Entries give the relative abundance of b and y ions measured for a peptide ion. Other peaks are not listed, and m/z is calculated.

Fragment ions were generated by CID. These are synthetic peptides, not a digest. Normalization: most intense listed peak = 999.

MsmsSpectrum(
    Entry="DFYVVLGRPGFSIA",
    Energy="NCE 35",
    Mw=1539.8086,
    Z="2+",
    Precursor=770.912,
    ions={263.103: (8, "b2"), 290.171: (12, "y3"), 374.211: (1, "y7^2"), 426.166: (42, "b3"), 437.239: (4, "y4"), 459.264: (3, "y9^2"), 475.758: (3, "b8^2"), 494.261: (2, "y5"), 524.285: (3, "b9^2"), 525.234: (75, "b4"), 558.332: (2, "y11^2"), 591.314: (824, "y6"), 624.303: (123, "b5"), 626.330: (50, "b11^2"), 639.864: (30, "y12^2"), 669.846: (44, "b12^2"), 713.398: (4, "y13^2"), 726.388: (71, "b13^2"), 737.387: (265, "b6"), 747.415: (94, "y7"), 794.408: (55, "b7"), 804.436: (430, "y8"), 917.520: (142, "y9"), 950.509: (999, "b8"), 1016.589: (96, "y10"), 1047.562: (1, "b9"), 1104.584: (9, "b10"), 1115.657: (18, "y11"), 1251.652: (66, "b11"), 1278.720: (2, "y12"), 1338.684: (22, "b12"), 1451.768: (1, "b13")}
)

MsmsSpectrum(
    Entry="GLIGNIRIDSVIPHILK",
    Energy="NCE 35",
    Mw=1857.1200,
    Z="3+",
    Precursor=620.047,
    ions={187.144: (3, "y3^2"), 255.674: (8, "y4^2"), 260.197: (6, "y2"), 284.197: (27, "b3"), 304.200: (31, "y5^2"), 341.218: (14, "b4"), 360.742: (25, "y6^2"), 362.727: (2, "b7^2"), 373.281: (8, "y3"), 410.276: (13, "y7^2"), 419.269: (7, "b8^2"), 453.792: (43, "y8^2"), 455.261: (17, "b5"), 476.782: (27, "b9^2"), 510.340: (15, "y4"), 511.306: (37, "y9^2"), 520.298: (39, "b10^2"), 568.345: (20, "b6"), 569.833: (150, "b11^2"), 607.393: (422, "y5"), 626.375: (1, "b12^2"), 645.898: (88, "y11^2"), 674.901: (3, "b13^2"), 702.440: (60, "y12^2"), 720.477: (114, "y6"), 724.446: (23, "b7"), 743.430: (17, "b14^2"), 759.462: (141, "y13^2"), 787.972: (999, "y14^2"), 799.972: (31, "b15^2"), 819.545: (25, "y7"), 837.531: (14, "b8"), 844.515: (672, "y15^2"), 856.515: (84, "b16^2"), 901.057: (2, "y16^2"), 906.577: (31, "y8"), 952.557: (20, "b9"), 1021.604: (14, "y9"), 1039.589: (11, "b10"), 1134.688: (10, "y10"), 1138.658: (59, "b11"), 1251.742: (10, "b12")}
)

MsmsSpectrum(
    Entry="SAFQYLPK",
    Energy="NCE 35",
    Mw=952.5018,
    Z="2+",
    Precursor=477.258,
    ions={147.113: (24, "y1"), 159.076: (126, "b2"), 244.166: (426, "y2"), 306.145: (99, "b3"), 357.250: (101, "y3"), 398.224: (999, "y6^2"), 433.742: (105, "y7^2"), 434.203: (105, "b4"), 520.313: (146, "y4"), 597.267: (74, "b5"), 648.372: (216, "y5"), 710.351: (470, "b6"), 795.440: (731, "y6"), 807.404: (52, "b7"), 866.477: (6, "y7")}
)

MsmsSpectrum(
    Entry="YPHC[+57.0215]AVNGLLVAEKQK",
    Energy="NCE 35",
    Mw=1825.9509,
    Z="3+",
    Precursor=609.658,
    ions={199.595: (21, "b3^2"), 261.123: (79, "b2"), 266.658: (46, "y4^2"), 275.171: (208, "y2"), 302.177: (74, "y5^2"), 315.129: (24, "b5^2"), 351.711: (141, "y6^2"), 398.182: (154, "b3"), 403.266: (192, "y3"), 408.253: (166, "y7^2"), 421.684: (58, "b7^2"), 450.195: (39, "b8^2"), 464.795: (41, "y8^2"), 493.306: (153, "y9^2"), 506.737: (268, "b9^2"), 532.309: (193, "y4"), 550.327: (323, "y10^2"), 558.213: (53, "b4"), 563.279: (252, "b10^2"), 648.332: (53, "b12^2"), 702.414: (546, "y6"), 712.853: (69, "b13^2"), 715.395: (999, "y13^2"), 728.318: (80, "b6"), 783.925: (908, "y14^2"), 815.499: (205, "y7"), 832.451: (499, "y15^2"), 840.930: (251, "b15^2"), 842.361: (57, "b7"), 899.383: (46, "b8"), 928.583: (21, "y8"), 985.604: (30, "y9"), 1012.467: (119, "b9"), 1125.551: (51, "b10"), 1295.656: (11, "b12")}
)

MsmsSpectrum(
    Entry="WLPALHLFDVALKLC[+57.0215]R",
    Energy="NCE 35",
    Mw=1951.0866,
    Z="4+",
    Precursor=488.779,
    ions={168.078: (2, "y2^2"), 175.119: (1, "y1"), 224.620: (1, "y3^2"), 230.476: (1, "y5^3"), 288.668: (1, "y4^2"), 300.171: (61, "b2"), 335.150: (1, "y2"), 345.210: (2, "y5^2"), 359.705: (2, "b6^2"), 397.223: (1, "b3"), 412.237: (1, "y10^3"), 416.247: (1, "b7^2"), 430.263: (41, "y7^2"), 448.234: (6, "y3"), 457.924: (7, "y11^3"), 468.261: (2, "b4"), 487.776: (1, "y8^2"), 495.618: (3, "y12^3"), 519.297: (7, "y13^3"), 539.989: (2, "b14^3"), 547.295: (3, "b9^2"), 551.648: (999, "y14^3"), 561.310: (14, "y9^2"), 576.329: (3, "y4"), 581.345: (1, "b5"), 589.343: (81, "y15^3"), 617.852: (22, "y10^2"), 686.382: (5, "y11^2"), 688.890: (1, "b12^2"), 689.413: (1, "y5"), 718.404: (1, "b6"), 742.924: (4, "y12^2"), 760.450: (1, "y6"), 826.969: (1, "y14^2"), 831.488: (1, "b7"), 859.518: (1, "y7"), 889.495: (1, "b15^2"), 974.545: (1, "y8"), 1121.614: (1, "y9"), 1263.688: (1, "b11")}
)